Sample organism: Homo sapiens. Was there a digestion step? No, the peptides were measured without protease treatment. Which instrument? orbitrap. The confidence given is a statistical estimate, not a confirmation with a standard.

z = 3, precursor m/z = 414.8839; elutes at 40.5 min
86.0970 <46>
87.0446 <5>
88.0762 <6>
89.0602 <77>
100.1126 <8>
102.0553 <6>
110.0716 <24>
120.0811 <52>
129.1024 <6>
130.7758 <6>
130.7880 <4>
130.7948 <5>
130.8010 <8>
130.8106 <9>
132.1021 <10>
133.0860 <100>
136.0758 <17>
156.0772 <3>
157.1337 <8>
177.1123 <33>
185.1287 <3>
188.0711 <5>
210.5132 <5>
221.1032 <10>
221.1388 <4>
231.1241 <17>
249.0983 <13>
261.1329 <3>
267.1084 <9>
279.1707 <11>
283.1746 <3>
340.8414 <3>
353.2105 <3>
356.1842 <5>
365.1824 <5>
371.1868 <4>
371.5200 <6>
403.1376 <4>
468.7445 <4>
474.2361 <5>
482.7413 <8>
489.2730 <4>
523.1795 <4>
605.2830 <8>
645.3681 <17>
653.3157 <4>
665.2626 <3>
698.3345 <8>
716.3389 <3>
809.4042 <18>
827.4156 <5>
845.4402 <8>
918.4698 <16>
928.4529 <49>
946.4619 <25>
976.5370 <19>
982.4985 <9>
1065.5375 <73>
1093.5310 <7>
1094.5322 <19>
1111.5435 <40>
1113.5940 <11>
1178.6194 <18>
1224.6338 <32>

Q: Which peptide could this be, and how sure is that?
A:
1) EHFREKHFL (confidence 99%)

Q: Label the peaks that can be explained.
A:
* 132.1021 = y1
* 279.1707 = y2
* 976.5370 = y7
* 1113.5940 = y8
* 267.1084 = b2
* 827.4156 = b6
* 482.7413 = b7++
* 1111.5435 = b8
* 249.0983 = b2-H2O
* 809.4042 = b6-H2O
* 946.4619 = b7-H2O
* 1093.5310 = b8-H2O
* 102.0553 = a1
* 86.0970 = imm L/I
* 110.0716 = imm H
* 120.0811 = imm F